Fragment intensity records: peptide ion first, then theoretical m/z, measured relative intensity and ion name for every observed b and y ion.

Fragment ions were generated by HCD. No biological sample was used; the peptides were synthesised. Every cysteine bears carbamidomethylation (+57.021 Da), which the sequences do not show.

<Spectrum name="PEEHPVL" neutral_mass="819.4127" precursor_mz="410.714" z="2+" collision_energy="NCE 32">
<mass>132.102 227.103 231.170 247.106 295.632 328.223 345.166 356.145 493.204 590.257 723.367</mass>
<abundance>100 100 90 90 170 270 260 180 1000 150 180</abundance>
<assignment>"y(1)" "b(2)" "y(2)" "b(4)²⁺" "b(5)²⁺" "y(3)" "b(6)²⁺" "b(3)" "b(4)" "b(5)" "y(6)"</assignment>
</Spectrum>

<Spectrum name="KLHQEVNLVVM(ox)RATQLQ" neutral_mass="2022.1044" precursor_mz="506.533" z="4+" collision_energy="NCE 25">
<mass>147.076 260.160 354.542 368.211 425.233 481.775 488.610 489.267 512.289 531.309 545.971 580.843 588.658 626.352 636.346 654.361 732.411 735.415 767.930 818.454 849.458 882.483 962.542</mass>
<abundance>1000 165 25 63 114 468 38 25 63 380 177 63 203 101 25 25 25 25 51 152 25 544 38</abundance>
<assignment>"y(1)" "y(2)" "b(9)³⁺" "b(6)²⁺" "b(7)²⁺" "b(8)²⁺" "b(12)³⁺" "y(4)" "b(13)³⁺" "b(9)²⁺" "b(14)³⁺" "b(10)²⁺" "b(15)³⁺" "b(16)³⁺" "b(5)" "b(11)²⁺" "b(12)²⁺" "b(6)" "b(13)²⁺" "b(14)²⁺" "b(7)" "b(15)²⁺" "b(8)"</assignment>
</Spectrum>

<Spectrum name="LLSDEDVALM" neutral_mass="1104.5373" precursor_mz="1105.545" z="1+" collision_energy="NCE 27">
<mass>227.175 263.142 314.207 429.234 558.277 673.304 772.372 843.409 956.494</mass>
<abundance>90 30 60 110 140 590 470 1000 280</abundance>
<assignment>"b(2)" "y(2)" "b(3)" "b(4)" "b(5)" "b(6)" "b(7)" "b(8)" "b(9)"</assignment>
</Spectrum>

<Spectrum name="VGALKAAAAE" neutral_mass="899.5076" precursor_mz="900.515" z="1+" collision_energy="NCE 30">
<mass>157.097 219.098 228.134 341.218 469.313 540.350 560.304 611.388 673.388 682.425 753.462</mass>
<abundance>80 40 630 500 260 1000 330 940 90 920 610</abundance>
<assignment>"b(2)" "y(2)" "b(3)" "b(4)" "b(5)" "b(6)" "y(6)" "b(7)" "y(7)" "b(8)" "b(9)"</assignment>
</Spectrum>

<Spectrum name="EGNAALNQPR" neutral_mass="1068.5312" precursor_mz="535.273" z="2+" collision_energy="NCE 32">
<mass>175.119 187.071 272.172 301.114 314.182 372.151 400.230 443.188 514.273 627.357 698.394 769.432 883.474 940.496</mass>
<abundance>40 40 330 190 20 70 160 40 650 1000 880 290 60 20</abundance>
<assignment>"y(1)" "b(2)" "y(2)" "b(3)" "y(5)²⁺" "b(4)" "y(3)" "b(5)" "y(4)" "y(5)" "y(6)" "y(7)" "y(8)" "y(9)"</assignment>
</Spectrum>

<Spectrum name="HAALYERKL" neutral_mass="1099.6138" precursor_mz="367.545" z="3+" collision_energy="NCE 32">
<mass>132.102 209.103 260.197 280.140 393.224 416.298 545.341 708.404 821.488</mass>
<abundance>250 929 143 1000 554 393 786 768 125</abundance>
<assignment>"y(1)" "b(2)" "y(2)" "b(3)" "b(4)" "y(3)" "y(4)" "y(5)" "y(6)"</assignment>
</Spectrum>

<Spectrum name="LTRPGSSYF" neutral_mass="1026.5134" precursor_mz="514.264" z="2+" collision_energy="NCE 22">
<mass>166.086 215.139 329.150 350.193 371.240 416.182 431.725 457.722 612.346 657.288 699.378 813.389 862.442 914.437</mass>
<abundance>743 57 171 29 214 29 329 14 43 186 386 143 1000 86</abundance>
<assignment>"y(1)" "b(2)" "y(2)" "b(7)²⁺" "b(3)" "y(3)" "b(8)²⁺" "y(8)²⁺" "b(6)" "y(6)" "b(7)" "y(7)" "b(8)" "y(8)"</assignment>
</Spectrum>

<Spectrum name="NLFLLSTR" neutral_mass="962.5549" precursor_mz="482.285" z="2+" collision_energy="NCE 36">
<mass>175.119 228.134 276.167 363.199 375.203 476.283 589.367 736.435 849.519</mass>
<abundance>150 190 30 180 160 440 600 1000 20</abundance>
<assignment>"y(1)" "b(2)" "y(2)" "y(3)" "b(3)" "y(4)" "y(5)" "y(6)" "y(7)"</assignment>
</Spectrum>

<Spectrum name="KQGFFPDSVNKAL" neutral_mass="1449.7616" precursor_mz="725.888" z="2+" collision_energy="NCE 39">
<mass>132.102 203.139 257.161 314.182 331.234 353.190 445.277 461.251 608.319 820.399 843.457 907.431 1006.499 1120.542</mass>
<abundance>300 200 700 900 800 800 300 500 1000 400 200 500 300 200</abundance>
<assignment>"y(1)" "y(2)" "b(2)" "b(3)" "y(3)" "b(6)²⁺" "y(4)" "b(4)" "b(5)" "b(7)" "y(8)" "b(8)" "b(9)" "b(10)"</assignment>
</Spectrum>

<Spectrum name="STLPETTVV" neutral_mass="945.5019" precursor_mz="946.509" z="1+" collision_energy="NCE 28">
<mass>189.087 217.155 302.171 399.224 419.250 528.266 629.314 645.345 730.362 758.429 829.430</mass>
<abundance>10 40 50 40 50 500 90 1000 110 120 80</abundance>
<assignment>"b(2)" "y(2)" "b(3)" "b(4)" "y(4)" "b(5)" "b(6)" "y(6)" "b(7)" "y(7)" "b(8)"</assignment>
</Spectrum>

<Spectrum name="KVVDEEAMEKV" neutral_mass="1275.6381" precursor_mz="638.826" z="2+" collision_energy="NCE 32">
<mass>118.086 228.171 246.181 327.239 375.224 442.266 506.264 577.301 700.351 706.344 771.388 835.387 902.429 950.414 1031.471 1049.482 1148.550</mass>
<abundance>29 147 559 118 176 118 235 176 118 59 441 206 382 500 588 1000 294</abundance>
<assignment>"y(1)" "b(2)" "y(2)" "b(3)" "y(3)" "b(4)" "y(4)" "y(5)" "b(6)" "y(6)" "b(7)" "y(7)" "b(8)" "y(8)" "b(9)" "y(9)" "y(10)"</assignment>
</Spectrum>